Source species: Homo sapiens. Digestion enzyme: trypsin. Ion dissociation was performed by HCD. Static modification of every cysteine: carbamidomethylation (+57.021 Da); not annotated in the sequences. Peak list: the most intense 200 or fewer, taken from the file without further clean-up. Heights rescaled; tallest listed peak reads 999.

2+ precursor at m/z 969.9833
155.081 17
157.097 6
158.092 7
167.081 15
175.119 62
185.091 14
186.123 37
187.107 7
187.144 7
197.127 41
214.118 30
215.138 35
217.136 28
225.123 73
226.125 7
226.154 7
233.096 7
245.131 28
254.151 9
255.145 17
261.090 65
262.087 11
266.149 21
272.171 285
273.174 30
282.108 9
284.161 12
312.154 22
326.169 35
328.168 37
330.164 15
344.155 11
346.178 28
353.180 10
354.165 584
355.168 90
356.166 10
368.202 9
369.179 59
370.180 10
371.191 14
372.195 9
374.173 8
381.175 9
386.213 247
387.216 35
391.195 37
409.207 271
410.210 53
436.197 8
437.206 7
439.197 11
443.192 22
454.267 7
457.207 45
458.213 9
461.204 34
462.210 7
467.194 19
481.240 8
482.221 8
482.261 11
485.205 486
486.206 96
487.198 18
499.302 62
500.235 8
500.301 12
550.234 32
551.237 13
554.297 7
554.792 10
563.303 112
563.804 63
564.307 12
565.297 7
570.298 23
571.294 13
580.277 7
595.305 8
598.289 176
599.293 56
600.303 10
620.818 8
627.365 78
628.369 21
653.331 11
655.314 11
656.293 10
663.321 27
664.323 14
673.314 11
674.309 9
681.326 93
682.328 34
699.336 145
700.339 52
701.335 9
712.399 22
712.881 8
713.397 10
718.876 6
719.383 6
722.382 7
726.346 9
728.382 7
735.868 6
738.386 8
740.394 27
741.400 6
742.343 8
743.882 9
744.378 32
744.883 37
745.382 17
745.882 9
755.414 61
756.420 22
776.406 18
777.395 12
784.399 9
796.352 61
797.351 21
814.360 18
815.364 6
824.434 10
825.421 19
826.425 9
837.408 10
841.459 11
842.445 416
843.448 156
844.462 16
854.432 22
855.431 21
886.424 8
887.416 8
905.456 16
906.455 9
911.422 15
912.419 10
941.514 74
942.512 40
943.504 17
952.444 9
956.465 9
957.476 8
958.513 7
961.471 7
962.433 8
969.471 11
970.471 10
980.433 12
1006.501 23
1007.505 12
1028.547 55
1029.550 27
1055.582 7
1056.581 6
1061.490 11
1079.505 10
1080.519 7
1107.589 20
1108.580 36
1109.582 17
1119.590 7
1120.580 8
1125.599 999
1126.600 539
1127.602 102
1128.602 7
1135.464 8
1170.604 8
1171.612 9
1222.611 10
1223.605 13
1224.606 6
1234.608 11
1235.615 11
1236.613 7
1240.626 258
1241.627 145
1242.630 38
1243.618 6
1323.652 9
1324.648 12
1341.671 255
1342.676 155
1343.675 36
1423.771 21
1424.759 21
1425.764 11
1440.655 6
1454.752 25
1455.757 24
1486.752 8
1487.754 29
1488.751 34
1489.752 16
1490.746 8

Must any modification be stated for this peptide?
Yes, it is modified: cyclisation to pyroglutamate on the N-terminus.

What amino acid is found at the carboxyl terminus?
R, arginine.

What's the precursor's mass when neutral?
1937.952 Da, i.e. (m/z − 1.00728) × 2.

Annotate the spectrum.
175.119 (y1 +R), 272.171 (y2 +P), 386.213 (y3 +N), 499.302 (y4 +I), 755.414 (y6 +QQ), 842.445 (y7 +S), 941.514 (y8 +V), 1028.547 (y9 +S), 1125.599 (y10 +P), 563.303 (y10 2+), 1240.626 (y11 +D), 620.818 (y11 2+), 1341.671 (y12 +T), 1454.752 (y13 +L), 225.123 (b2 +(-17.03)-QL), 354.165 (b3 +E), 485.205 (b4 +M), 598.289 (b5 +L), 699.336 (b6 +T), 814.360 (b7 +D), 911.422 (b8 +P), 1440.655 (b13), 158.092 (y1-NH3), 255.145 (y2-NH3), 368.202 (y3-H2O), 738.386 (y6-NH3), 824.434 (y7-H2O), 825.421 (y7-NH3), 1107.589 (y10-H2O), 1108.580 (y10-NH3), 554.297 (y10-H2O 2+), 554.792 (y10-NH3 2+), 1222.611 (y11-H2O), 1223.605 (y11-NH3), 1323.652 (y12-H2O), 1324.648 (y12-NH3), 718.876 (y13-H2O 2+), 784.399 (y14-H2O 2+), 905.456 (y16-H2O 2+), 467.194 (b4-H2O), 580.277 (b5-H2O), 681.326 (b6-H2O), 796.352 (b7-H2O), 980.433 (b9-H2O), 1079.505 (b10-H2O), 197.127 (a2), 326.169 (a3), 457.207 (a4), 570.298 (a5), 961.471 (precursor-NH3 2+), 157.097 (int PS-CO), 167.081 (int PS-H2O), 185.091 (int PS), 187.107 (int SV), 187.144 (int LT-CO), 215.138 (int LT), 217.136 (int ML-CO), 233.096 (int EM-CO), 245.131 (int ML), 261.090 (int EM), 266.149 (int PSV-H2O), 284.161 (int PSV), 312.154 (int LTD-H2O), 328.168 (int MLT-H2O), 330.164 (int LTD), 344.155 (int SQQ), 346.178 (int MLT), 371.191 (int PSVS), 374.173 (int LEM), 461.204 (int MLTD), 226.125 (b2 13C), 273.174 (y2 13C), 355.168 (b3 13C), 387.216 (y3 13C), 458.213 (a4 13C), 462.210 (int MLTD 13C), 486.206 (b4 13C), 500.301 (y4 13C), 563.804 (y10 2+ 13C), 564.307 (y10 2+ 13C2), 599.293 (b5 13C), 682.328 (b6-H2O 13C), 700.339 (b6 13C), 719.383 (y13-H2O 2+ 13C), 756.420 (y6 13C), 797.351 (b7-H2O 13C), 815.364 (b7 13C), 826.425 (y7-NH3 13C), 843.448 (y7 13C), 912.419 (b8 13C), 942.512 (y8 13C), 1029.550 (y9 13C), 1109.582 (y10-NH3 13C), 1126.600 (y10 13C), 1127.602 (y10 13C2), 1128.602 (y10 13C3), 1224.606 (y11-NH3 13C), 1241.627 (y11 13C), 1242.630 (y11 13C2), 1342.676 (y12 13C), 1343.675 (y12 13C2), 1455.757 (y13 13C)

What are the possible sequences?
{"(-17.03)-QLEMLTDPSVSQQINPR": "confident, 99%"}

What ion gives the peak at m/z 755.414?
The ion y6 accounts for m/z 755.414: the last 6 residues (QQINPR), charge 1+.